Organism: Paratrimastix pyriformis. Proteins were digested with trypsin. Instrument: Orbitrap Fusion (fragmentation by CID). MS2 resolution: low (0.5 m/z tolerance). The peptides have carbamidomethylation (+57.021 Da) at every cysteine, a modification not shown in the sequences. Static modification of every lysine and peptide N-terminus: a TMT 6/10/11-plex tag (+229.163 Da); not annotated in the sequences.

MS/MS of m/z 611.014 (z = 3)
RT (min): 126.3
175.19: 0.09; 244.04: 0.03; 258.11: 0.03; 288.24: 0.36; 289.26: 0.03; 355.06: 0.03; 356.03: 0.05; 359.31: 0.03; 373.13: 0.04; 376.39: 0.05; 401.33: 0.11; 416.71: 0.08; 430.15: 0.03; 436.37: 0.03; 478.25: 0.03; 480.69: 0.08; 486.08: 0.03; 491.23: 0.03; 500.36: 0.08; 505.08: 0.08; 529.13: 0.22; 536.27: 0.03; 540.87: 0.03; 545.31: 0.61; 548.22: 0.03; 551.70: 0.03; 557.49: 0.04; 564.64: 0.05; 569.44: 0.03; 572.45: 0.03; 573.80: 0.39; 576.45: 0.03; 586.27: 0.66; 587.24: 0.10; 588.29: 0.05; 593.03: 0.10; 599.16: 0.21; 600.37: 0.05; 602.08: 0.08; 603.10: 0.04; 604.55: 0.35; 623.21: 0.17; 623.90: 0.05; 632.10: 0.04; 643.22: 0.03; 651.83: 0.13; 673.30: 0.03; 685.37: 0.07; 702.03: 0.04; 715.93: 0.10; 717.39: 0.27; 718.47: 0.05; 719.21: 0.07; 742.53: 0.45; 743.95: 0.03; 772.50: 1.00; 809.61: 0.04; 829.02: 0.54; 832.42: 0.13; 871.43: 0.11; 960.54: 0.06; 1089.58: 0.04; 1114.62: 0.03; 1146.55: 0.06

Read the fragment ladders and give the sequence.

The 3+ precursor ion, m/z 611.014, has neutral mass 1830.020 Da.

In the y series, reading runs from the C-terminus and begins at water plus a proton (19.018):
y1 175.19: +156.17 = R
y2 288.24: +113.05 = L/I
y3 401.33: +113.09 = L/I
y4 529.13: +127.80 = Q
y5 586.27: +57.14 = G
y6 685.37: +99.10 = V
y7 742.53: +57.16 = G
y8 871.43: +128.90 = E
y10 1114.62: +243.19 = perhaps D + Q, or E + N, or G + W, or R + S (order unknown)
MH+ - last y ion: 716.41 = an unassigned stretch

Take a proton (1.007) as the start and read the b series from the N-terminus:
b? 604.55: +603.54 = an unassigned stretch
b? 717.39: +112.84 = L/I
b? 832.42: +115.03 = D
b? 960.54: +128.12 = Q
b? 1089.58: +129.04 = E
b? 1146.55: +56.97 = G

Partial sequence: <603.54>LDQEGVGQLLR. Any L could be I.

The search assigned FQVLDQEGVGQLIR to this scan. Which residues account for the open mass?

(+229.16)-FQV weighs 603.358, for the gap of 603.54.
Its calculated mass is 1830.020 Da, and the precursor gives 1830.020.

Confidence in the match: 99%
Annotated peaks: y(1) 175.19, y(2) 288.24, y(3) 401.33, b(5)++ 416.71, y(8)++ 436.37, y(9)++ 500.36, y(4) 529.13, b(7)++ 545.31, b(8)++ 573.80, a(3) 576.45, y(5) 586.27, y(5) iso1 587.24, b(3) 604.55, b(9)++ 623.21, b(10)++ 651.83, y(6) 685.37, b(11)++ 715.93, b(4) 717.39, b(4) iso1 718.47, y(7) 742.53, b(12)++ 772.50, b(13)++ 829.02, b(5) 832.42, y(8) 871.43, b(6) 960.54, b(7) 1089.58, y(10) 1114.62, b(8) 1146.55